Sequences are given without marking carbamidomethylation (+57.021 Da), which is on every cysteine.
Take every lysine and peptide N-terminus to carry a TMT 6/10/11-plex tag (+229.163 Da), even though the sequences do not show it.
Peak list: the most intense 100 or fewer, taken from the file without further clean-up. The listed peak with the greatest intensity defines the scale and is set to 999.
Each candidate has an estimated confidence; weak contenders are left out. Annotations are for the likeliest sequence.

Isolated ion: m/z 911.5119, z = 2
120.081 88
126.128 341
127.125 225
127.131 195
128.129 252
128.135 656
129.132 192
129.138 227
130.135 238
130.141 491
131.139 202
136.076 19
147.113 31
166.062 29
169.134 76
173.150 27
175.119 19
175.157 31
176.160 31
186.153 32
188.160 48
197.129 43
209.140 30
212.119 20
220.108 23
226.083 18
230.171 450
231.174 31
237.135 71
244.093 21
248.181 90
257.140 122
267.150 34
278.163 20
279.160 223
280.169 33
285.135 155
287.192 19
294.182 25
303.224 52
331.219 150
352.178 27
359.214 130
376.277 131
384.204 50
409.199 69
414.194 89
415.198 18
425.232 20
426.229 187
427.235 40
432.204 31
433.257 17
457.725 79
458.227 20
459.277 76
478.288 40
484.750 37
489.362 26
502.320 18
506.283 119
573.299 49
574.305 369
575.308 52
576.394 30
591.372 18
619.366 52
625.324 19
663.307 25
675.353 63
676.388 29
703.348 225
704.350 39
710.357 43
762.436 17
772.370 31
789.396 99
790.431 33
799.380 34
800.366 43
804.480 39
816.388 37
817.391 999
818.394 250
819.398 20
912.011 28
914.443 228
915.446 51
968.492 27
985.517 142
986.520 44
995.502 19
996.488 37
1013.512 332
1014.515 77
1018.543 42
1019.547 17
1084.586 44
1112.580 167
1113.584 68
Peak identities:
120.081 F immonium
126.128 reporter
127.125 reporter
127.131 reporter
128.129 reporter
128.135 reporter
129.132 reporter
129.138 reporter
130.135 reporter
130.141 reporter
131.139 reporter
230.171 whole tag
231.174 whole tag M+1
331.219 a1
359.214 b1
376.277 y1
478.288 a2
489.362 y2
506.283 b2
576.394 y3
591.372 a3
619.366 b3
676.388 b4
762.436 a5
790.431 b5
804.480 y5
1018.543 b7
1019.547 b7 M+1
Potential peptides:
1. EFLGNLDNNSLK | highly likely
PTMs: only the fixed ones; Calculated monoisotopic mass: 1821.0038 Da; Mass error: +3.0 ppm; Bond coverage: 9 of 11; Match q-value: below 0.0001; Source protein: Lactadherin (Mfge8, P21956); Protein positions: 259-270; Order not shown by the fragments: L6-D7

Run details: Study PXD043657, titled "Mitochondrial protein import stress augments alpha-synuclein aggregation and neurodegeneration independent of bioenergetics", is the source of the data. The analysed material came from Mus musculus. Recorded for this sample: material: spinal cord, Triton X-100 insoluble fraction; extract: 0.5% Triton X-100 insoluble fraction. Enzymatic digestion was performed using trypsin. The mass spectrometer was Orbitrap Fusion Lumos.